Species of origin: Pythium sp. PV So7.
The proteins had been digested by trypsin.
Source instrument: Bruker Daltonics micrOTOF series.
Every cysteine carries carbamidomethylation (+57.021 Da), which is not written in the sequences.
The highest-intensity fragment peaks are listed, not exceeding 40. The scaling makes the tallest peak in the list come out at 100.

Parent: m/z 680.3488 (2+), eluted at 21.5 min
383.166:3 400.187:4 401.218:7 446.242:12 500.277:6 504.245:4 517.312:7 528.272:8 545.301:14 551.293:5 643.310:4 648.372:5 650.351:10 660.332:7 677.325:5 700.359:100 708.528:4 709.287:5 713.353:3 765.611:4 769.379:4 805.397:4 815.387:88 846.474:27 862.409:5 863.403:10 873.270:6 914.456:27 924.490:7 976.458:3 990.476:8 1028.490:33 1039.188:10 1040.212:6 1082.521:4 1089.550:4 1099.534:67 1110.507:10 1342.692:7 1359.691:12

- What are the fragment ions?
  [(446.242, "b4"), (504.245, "y4"), (517.312, "a5"), (528.272, "b5-17"), (545.301, "b5"), (643.310, "b6-17"), (660.332, "b6"), (700.359, "y6"), (815.387, "y7"), (914.456, "y8"), (1028.490, "y9"), (1082.521, "y10-17"), (1099.534, "y10"), (1359.691, "parent")]

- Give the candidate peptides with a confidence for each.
  FLANVDPVDVDR, probability 99%

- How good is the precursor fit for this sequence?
  Theoretical m/z = 680.3488, thus error = 0.0 ppm.

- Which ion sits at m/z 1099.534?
  m/z 1099.534 is labelled y10, which refers to the last 10 residues (ANVDPVDVDR), charge 1+.

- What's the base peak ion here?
  m/z 700.359 is due to y6, that is, the last 6 residues (PVDVDR), charge 1+.

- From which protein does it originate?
  Glucose-6-phosphate isomerase (P43SY_000004, A0AAD5LV99, Pythium insidiosum), residues 183 to 194.